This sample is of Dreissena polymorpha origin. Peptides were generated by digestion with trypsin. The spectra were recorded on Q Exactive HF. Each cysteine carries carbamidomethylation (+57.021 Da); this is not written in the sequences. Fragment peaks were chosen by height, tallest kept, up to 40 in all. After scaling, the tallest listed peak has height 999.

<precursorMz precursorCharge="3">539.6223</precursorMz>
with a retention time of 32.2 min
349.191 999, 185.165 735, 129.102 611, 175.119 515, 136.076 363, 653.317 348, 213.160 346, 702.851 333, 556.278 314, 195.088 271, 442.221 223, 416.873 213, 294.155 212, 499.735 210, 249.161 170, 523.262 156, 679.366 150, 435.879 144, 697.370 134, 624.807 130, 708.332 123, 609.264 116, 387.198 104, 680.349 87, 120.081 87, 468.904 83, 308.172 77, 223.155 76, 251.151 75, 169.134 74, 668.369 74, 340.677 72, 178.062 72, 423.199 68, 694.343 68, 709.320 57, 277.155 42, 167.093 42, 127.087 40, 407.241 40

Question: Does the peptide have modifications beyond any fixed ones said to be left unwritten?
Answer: Negative.

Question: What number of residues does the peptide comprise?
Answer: A total of 15 residues.

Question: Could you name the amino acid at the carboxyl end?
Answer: Residue: arginine (R).

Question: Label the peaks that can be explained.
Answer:
- 175.119: y1 +R
- 387.198: y3 +PD
- 697.370: y6 +GPR
- 349.191: y6 2+
- 442.221: y8 2+ +AD
- 499.735: y9 2+ +D
- 556.278: y10 2+ +I
- 624.807: y11 2+ +H
- 653.317: y12 2+ +G
- 435.879: y12 3+
- 702.851: y13 2+ +V
- 468.904: y13 3+
- 213.160: b2 +VI
- 679.366: y6-H2O
- 680.349: y6-NH3
- 340.677: y6-NH3 2+
- 694.343: y13-NH3 2+
- 185.165: a2
- 167.093: internal GH-CO
- 195.088: internal GH
- 223.155: internal HI-CO
- 251.151: internal HI
- 294.155: internal VGH
- 308.172: internal GHI
- 407.241: internal IVGH
- 423.199: internal GHID

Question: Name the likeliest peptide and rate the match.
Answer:
1. VIVGHIDADGPRPDR 99%